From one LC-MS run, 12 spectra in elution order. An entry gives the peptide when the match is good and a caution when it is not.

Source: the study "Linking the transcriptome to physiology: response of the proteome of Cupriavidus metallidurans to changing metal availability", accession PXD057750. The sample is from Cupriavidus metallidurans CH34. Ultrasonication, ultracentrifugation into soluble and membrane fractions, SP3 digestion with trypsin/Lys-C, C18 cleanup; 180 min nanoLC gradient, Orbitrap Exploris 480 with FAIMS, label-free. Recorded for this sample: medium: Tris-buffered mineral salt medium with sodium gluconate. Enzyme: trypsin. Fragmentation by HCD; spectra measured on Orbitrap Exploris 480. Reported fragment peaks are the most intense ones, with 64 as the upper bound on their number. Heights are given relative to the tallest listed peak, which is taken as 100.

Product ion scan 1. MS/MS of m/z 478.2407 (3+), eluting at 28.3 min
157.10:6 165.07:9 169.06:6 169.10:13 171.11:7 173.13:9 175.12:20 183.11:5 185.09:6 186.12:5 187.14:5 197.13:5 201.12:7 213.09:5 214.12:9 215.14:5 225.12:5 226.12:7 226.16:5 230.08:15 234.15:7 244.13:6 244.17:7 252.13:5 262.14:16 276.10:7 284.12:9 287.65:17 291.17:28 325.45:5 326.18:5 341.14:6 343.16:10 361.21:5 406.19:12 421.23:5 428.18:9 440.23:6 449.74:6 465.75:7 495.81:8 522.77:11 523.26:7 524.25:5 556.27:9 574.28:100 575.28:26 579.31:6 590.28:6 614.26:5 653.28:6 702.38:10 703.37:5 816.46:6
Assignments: {"234.15": "y2 +SK", "291.17": "y3 +G", "406.19": "y4 +D", "574.28": "y6 +PA", "287.65": "y6^2+", "702.38": "y7 +K", "465.75": "y9^2+ +N[Deamidated]L", "522.77": "y10^2+ +N", "579.31": "y11^2+ +L", "276.10": "b2 +M[Oxidation]Q", "556.27": "y6-H2O", "284.12": "int. PAD", "341.14": "int. PADG", "428.18": "int. PADGS"}
Candidate: M[Oxidation]QLNN[Deamidated]LKPADGSK
How sure: 0.75
Other candidates: M[Oxidation]QLN[Deamidated]NLKPADGSK, 0.20

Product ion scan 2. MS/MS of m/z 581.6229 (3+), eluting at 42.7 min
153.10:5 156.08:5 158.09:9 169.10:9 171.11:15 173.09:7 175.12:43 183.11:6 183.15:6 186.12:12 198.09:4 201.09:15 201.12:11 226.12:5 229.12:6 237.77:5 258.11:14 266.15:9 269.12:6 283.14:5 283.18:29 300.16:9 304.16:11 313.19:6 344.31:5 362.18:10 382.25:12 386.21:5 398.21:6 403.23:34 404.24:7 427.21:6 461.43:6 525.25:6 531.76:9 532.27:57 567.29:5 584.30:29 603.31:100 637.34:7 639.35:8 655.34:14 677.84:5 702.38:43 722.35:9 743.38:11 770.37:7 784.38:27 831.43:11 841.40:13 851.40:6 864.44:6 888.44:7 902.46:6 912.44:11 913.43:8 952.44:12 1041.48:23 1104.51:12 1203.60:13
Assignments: {"175.12": "y1 +R", "304.16": "y2 +E", "403.23": "y3 +V", "532.27": "y4 +E", "603.31": "y5 +A", "702.38": "y6 +V", "831.43": "y7 +E", "902.46": "y8 +A", "1104.51": "y10 +SD", "1203.60": "y11 +V", "743.38": "y13^2+ +PK[Carbamidomethyl]", "258.11": "b3 +AAD", "639.35": "b6 +PK[Carbamidomethyl]V", "841.40": "b8 +SD", "912.44": "b9 +A", "1041.48": "b10 +E", "158.09": "y1-NH3", "386.21": "y3-NH3", "171.11": "int. VA", "173.09": "int. AE-CO", "201.09": "int. AE", "201.12": "int. EV-CO", "229.12": "int. EV", "283.18": "int. PK[Carbamidomethyl]", "300.16": "int. AEV", "382.25": "int. PK[Carbamidomethyl]V", "584.30": "int. PK[Carbamidomethyl]VSD", "655.34": "int. PK[Carbamidomethyl]VSDA"}
Candidate: AADPK[Carbamidomethyl]VSDAEVAEVER
How sure: 0.70
Other candidates: another sequence or form, 0.30

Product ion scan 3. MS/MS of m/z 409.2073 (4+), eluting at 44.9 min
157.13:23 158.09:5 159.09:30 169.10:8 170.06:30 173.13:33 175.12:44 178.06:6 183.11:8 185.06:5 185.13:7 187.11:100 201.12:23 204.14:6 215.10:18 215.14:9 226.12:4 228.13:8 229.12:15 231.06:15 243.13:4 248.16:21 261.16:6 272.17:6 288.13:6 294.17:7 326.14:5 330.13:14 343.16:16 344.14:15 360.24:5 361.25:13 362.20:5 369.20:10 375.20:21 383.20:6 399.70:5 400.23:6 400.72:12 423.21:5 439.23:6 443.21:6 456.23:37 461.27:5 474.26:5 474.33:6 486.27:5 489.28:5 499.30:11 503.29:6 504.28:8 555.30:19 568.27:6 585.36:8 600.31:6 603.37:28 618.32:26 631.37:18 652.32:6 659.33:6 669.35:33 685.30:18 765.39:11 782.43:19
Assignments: {"175.12": "y1 +R", "360.24": "y2 +K[Carbamidomethyl]", "489.28": "y3 +E", "618.32": "y4 +E", "765.39": "y5 +F", "383.20": "y5^2+", "294.17": "b2 +RH", "423.21": "b3 +E", "685.30": "b5 +FD", "343.16": "b5^2+", "399.70": "b6^2+ +L", "158.09": "y1-NH3", "600.31": "y4-H2O"}
Candidate: RHEFDLAFEEK[Carbamidomethyl]R
How sure: 0.75
Other candidates: another sequence or form, 0.25

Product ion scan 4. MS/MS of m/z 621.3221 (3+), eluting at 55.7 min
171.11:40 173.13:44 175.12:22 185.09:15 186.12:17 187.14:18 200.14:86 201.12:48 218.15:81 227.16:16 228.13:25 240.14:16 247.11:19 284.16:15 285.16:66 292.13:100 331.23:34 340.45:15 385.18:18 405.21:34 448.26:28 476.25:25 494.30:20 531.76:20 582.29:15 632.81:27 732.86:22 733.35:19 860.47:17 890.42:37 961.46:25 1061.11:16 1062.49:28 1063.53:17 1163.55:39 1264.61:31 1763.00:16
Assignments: {"218.15": "y2 +AK", "890.42": "y7", "961.46": "y8 +A", "1062.49": "y9 +T", "531.76": "y9^2+", "1163.55": "y10 +T", "582.29": "y10^2+", "1264.61": "y11 +T", "632.81": "y11^2+", "732.86": "y13^2+ +SI", "171.11": "b2 +GL", "285.16": "b3 +N", "200.14": "y2-H2O", "201.12": "y2-NH3", "228.13": "int. LN"}
Candidate: GLNISITTTAK[Carbamidomethyl]NDEEAK
How sure: 0.65
Other candidates: another sequence or form, 0.35

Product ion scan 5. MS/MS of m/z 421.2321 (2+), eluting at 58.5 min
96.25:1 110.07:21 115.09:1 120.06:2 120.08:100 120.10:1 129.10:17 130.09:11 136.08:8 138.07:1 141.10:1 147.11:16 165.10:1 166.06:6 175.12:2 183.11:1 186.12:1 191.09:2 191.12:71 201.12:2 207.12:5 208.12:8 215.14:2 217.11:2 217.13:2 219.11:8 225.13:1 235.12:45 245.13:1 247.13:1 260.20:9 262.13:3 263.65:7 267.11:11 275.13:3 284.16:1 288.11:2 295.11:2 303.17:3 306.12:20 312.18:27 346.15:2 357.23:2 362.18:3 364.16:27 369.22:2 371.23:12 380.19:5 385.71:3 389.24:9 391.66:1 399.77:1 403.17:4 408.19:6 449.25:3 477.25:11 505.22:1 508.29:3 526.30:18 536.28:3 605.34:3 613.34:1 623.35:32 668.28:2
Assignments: {"147.11": "y1 +K", "260.20": "y2 +I", "389.24": "y3 +E", "526.30": "y4 +H", "263.65": "y4^2+", "623.35": "y5 +P", "312.18": "y5^2+", "385.71": "y6^2+ +F", "219.11": "b2 +AF", "129.10": "y1-H2O", "130.09": "y1-NH3", "371.23": "y3-H2O", "508.29": "y4-H2O", "605.34": "y5-H2O", "303.17": "y5-H2O^2+", "191.12": "a2", "207.12": "int. PH-CO", "217.13": "int. FP-CO", "235.12": "int. PH", "245.13": "int. FP", "267.11": "int. HE", "346.15": "int. PHE-H2O", "362.18": "int. HEI-H2O", "364.16": "int. PHE", "380.19": "int. HEI", "477.25": "int. PHEI", "110.07": "H immonium", "120.08": "F immonium"}
Candidate: AFPHEIK
How sure: 0.99

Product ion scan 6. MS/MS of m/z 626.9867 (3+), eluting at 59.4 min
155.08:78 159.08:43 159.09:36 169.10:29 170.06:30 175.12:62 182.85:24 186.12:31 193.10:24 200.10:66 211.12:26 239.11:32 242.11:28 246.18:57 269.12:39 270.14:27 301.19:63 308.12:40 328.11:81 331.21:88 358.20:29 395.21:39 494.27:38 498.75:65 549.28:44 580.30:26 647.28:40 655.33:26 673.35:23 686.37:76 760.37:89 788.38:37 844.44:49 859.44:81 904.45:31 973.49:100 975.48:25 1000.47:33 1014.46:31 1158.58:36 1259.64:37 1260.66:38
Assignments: {"246.18": "y2 +VK", "686.37": "y6", "844.44": "y8 +SA", "973.49": "y9 +E", "1259.64": "y11 +TK[Carbamidomethyl]", "904.45": "y17^2+", "200.10": "b3 +AGA", "269.12": "b4-H2O", "308.12": "int. SGY", "328.11": "int. PDD"}
Candidate: AGASGYLTK[Carbamidomethyl]ESAPDDLVK
How sure: 0.40
Other candidates: another sequence or form, 0.60

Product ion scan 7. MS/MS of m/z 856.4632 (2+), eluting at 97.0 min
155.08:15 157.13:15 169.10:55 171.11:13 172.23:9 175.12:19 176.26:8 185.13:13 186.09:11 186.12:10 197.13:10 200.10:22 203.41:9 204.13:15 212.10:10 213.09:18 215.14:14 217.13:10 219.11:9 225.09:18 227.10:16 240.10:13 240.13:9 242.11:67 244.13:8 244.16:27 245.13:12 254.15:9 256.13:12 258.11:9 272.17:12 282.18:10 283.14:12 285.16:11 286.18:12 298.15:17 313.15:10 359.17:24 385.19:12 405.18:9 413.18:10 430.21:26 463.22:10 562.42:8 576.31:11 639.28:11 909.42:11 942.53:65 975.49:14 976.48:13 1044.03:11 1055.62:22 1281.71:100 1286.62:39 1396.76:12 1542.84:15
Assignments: {"175.12": "y1 +R", "942.53": "y9", "1055.62": "y10 +I", "1281.71": "y12 +PE", "1542.84": "y14 +FN", "169.10": "b2 +AP", "430.21": "b4 +FN", "298.15": "b3-H2O", "413.18": "b4-NH3", "639.28": "b6-NH3", "256.13": "int. SPA", "286.18": "int. ATL", "359.17": "int. PFN"}
Candidate: APFNPEISPAVQATLR with an M+1 precursor
How sure: 0.85
Other candidates: another sequence or form, 0.15

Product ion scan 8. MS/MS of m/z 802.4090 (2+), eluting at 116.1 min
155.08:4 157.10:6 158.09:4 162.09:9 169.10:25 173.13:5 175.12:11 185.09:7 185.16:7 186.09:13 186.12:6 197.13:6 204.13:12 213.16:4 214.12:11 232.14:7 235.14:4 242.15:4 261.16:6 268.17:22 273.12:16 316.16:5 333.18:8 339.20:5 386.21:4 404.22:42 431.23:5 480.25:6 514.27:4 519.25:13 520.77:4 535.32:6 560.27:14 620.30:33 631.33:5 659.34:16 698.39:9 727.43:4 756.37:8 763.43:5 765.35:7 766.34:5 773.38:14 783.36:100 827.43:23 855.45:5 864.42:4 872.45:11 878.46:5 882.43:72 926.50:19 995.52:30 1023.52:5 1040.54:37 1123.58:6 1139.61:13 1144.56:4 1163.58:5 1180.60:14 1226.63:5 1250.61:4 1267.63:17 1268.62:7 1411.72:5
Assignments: {"204.13": "y2 +GK", "480.25": "y4 +FE", "763.43": "y7 +GLL", "878.46": "y8 +N[Deamidated]", "185.09": "b2 +SP", "186.12": "y2-H2O", "157.10": "a2"}
Candidate: SPLQNWN[Deamidated]GLLFEGK
How sure: 0.40
Other candidates: another sequence or form, 0.60

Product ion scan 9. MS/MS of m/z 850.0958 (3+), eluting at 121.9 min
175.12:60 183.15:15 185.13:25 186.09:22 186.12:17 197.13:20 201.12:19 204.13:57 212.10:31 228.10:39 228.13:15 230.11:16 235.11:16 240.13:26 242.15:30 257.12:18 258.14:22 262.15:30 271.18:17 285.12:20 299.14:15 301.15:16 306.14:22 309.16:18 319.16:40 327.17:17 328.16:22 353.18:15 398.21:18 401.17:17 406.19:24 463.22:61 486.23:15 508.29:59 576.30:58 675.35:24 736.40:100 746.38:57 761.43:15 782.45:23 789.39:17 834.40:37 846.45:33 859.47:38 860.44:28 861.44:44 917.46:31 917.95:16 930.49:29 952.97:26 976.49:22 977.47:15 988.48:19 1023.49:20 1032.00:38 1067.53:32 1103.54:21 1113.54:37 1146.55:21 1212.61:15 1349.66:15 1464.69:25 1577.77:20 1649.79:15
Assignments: {"175.12": "y1 +R", "262.15": "y2 +S", "746.38": "y7", "859.47": "y8 +L", "930.49": "y9 +A", "235.11": "b2 +AY", "306.14": "b3 +A"}
Candidate: AYALQDGGLDTVDANLALGQAIDSR with an M+1 precursor
How sure: 0.90

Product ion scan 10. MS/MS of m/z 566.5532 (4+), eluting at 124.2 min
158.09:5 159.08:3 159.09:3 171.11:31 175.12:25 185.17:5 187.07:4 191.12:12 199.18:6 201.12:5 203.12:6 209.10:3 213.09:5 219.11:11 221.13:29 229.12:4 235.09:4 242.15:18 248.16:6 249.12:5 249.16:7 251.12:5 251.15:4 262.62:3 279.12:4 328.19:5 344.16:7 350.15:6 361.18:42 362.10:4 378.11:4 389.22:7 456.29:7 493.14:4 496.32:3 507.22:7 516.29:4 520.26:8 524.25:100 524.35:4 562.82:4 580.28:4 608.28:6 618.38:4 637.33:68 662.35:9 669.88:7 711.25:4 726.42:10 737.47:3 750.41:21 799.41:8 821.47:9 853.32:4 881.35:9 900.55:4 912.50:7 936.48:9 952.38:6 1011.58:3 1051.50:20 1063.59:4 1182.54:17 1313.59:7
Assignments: {"496.32": "y4", "737.47": "y6 +LQ", "1063.59": "y8 +YY", "242.15": "b2 +LQ", "608.28": "b5 +NN[Deamidated]H", "361.18": "b6^2+ +L", "580.28": "a5"}
Candidate: LQNN[Deamidated]HLPPDVAYYLQHLVK
How sure: 0.35
Other candidates: LQN[Deamidated]NHLPPDVAYYLQHLVK, 0.30; another sequence or form, 0.35

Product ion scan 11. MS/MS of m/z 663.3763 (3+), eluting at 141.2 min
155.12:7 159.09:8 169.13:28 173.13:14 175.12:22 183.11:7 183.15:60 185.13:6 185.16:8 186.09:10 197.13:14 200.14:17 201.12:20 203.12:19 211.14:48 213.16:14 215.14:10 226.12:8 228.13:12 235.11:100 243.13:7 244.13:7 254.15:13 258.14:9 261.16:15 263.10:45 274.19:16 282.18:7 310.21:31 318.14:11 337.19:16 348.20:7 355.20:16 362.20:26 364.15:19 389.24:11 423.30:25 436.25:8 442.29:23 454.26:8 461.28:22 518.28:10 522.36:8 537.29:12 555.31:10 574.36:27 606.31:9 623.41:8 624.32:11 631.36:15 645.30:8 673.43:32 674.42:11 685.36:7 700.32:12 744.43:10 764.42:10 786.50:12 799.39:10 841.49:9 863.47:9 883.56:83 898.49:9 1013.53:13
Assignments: {"261.16": "y2 +NK", "362.20": "y3 +T", "461.28": "y4 +V", "574.36": "y5 +L", "673.43": "y6 +V", "883.56": "y8 +PL", "442.29": "y8^2+", "263.10": "b2 +DF", "364.15": "b3 +T", "244.13": "y2-NH3", "799.39": "b8-H2O", "235.11": "a2", "310.21": "int. VPL", "355.20": "int. TPVG", "423.30": "int. PLVL"}
Candidate: DFTPVGTVTSVPLVLVTNK with an M+1 precursor
How sure: 0.99

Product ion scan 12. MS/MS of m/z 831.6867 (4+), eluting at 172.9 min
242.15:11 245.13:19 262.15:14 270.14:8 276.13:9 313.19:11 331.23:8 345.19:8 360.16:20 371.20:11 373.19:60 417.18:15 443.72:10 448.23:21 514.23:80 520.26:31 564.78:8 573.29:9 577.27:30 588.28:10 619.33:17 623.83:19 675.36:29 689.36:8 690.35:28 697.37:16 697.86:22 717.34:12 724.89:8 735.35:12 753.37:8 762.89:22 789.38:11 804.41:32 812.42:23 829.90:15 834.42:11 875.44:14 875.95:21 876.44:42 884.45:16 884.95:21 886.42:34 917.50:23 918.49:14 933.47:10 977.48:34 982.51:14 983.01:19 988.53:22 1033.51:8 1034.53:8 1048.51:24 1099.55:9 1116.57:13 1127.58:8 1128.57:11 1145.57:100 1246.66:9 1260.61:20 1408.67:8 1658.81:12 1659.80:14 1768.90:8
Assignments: {"331.23": "y3 +IAK", "675.36": "y7", "804.41": "y8 +E", "917.50": "y9 +L", "988.53": "y10 +A", "1246.66": "b10", "623.83": "b10^2+", "697.37": "b11^2+ +F", "762.89": "b12^2+ +M", "812.42": "b13^2+ +V", "884.45": "b15^2+ +SG", "982.51": "b17^2+ +PV", "1099.55": "y11-NH3", "875.44": "b15-H2O^2+", "313.19": "int. IQA", "373.19": "int. MIQ", "697.86": "b11^2+ isotope", "875.95": "b15-H2O^2+ isotope", "884.95": "b15^2+ isotope", "983.01": "b17^2+ isotope"}
Candidate: ARPFFK[Carbamidomethyl]DLVDFMVSGPVMIQALEGESAIAK
How sure: 0.35
Other candidates: another sequence or form, 0.65